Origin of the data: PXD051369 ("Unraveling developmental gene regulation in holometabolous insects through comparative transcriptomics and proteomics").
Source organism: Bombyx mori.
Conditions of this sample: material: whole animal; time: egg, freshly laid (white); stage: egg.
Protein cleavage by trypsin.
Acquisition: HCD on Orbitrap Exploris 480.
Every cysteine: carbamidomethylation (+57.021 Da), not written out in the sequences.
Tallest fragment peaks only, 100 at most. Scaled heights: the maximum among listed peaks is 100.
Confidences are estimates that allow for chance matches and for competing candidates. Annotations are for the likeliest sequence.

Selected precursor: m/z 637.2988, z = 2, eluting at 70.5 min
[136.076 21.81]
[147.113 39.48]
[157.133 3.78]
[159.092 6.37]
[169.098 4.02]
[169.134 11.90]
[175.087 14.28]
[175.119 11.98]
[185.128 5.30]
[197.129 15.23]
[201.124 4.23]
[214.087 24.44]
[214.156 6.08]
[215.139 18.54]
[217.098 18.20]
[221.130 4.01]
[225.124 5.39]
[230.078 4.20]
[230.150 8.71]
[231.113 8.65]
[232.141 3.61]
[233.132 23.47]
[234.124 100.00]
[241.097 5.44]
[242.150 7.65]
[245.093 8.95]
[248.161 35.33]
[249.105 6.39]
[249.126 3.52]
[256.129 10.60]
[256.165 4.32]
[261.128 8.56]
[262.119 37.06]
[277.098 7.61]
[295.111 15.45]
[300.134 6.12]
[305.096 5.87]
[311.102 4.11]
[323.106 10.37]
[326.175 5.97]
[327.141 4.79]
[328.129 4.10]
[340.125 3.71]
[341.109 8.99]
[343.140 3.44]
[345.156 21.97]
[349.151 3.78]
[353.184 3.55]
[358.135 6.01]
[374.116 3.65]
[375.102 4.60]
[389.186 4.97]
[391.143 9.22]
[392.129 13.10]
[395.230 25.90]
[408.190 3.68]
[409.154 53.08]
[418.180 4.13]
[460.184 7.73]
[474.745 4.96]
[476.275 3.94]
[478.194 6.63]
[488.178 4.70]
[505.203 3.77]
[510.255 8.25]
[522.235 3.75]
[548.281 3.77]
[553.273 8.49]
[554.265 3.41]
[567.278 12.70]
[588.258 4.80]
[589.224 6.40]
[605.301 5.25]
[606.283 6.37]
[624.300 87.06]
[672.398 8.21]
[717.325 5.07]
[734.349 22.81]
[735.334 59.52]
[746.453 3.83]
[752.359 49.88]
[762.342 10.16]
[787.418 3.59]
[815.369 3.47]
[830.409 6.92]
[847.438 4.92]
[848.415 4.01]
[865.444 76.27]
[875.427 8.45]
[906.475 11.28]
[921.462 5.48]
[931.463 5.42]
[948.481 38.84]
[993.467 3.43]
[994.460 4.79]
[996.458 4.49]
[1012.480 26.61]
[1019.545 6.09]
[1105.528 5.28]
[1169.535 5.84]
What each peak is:
m/z 147.113: y1 +K
m/z 248.161: y2 +T
m/z 395.230: y3 +F
m/z 510.255: y4 +D
m/z 567.278: y5 +G
m/z 624.300: y6 +G
m/z 752.359: y7 +Q
m/z 865.444: y8 +I
m/z 1012.480: y9 +M[Oxidation]
m/z 262.119: b2 +NF
m/z 409.154: b3 +M[Oxidation]
m/z 522.235: b4 +I
m/z 230.150: y2-H2O
m/z 734.349: y7-H2O
m/z 735.334: y7-NH3
m/z 847.438: y8-H2O
m/z 848.415: y8-NH3
m/z 948.481: y9-CH4SO
m/z 994.460: y9-H2O
m/z 245.093: b2-NH3
m/z 345.156: b3-CH4SO
m/z 391.143: b3-H2O
m/z 392.129: b3-NH3
m/z 815.369: b8-CH4SO
m/z 234.124: a2
m/z 605.301: prec-CH4SO(2+)
m/z 214.156: int(IQ-CO)
m/z 230.078: int(GGD)
m/z 233.132: int(M[Oxidation]I-CO)
m/z 242.150: int(IQ)
m/z 261.128: int(M[Oxidation]I)
m/z 295.111: int(FM[Oxidation])
m/z 358.135: int(QGGD)
m/z 389.186: int(M[Oxidation]IQ)
Top candidate: NFM[Oxidation]IQGGDFTK
Match probability: 0.99
Also possible: none
Monoisotopic mass: 1272.5809 Da
Error: +1.7 ppm
Explained intensity: 65%
Backbone bonds with an ion: 9 of 10
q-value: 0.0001
Residues whose order the peaks leave open: N1-F2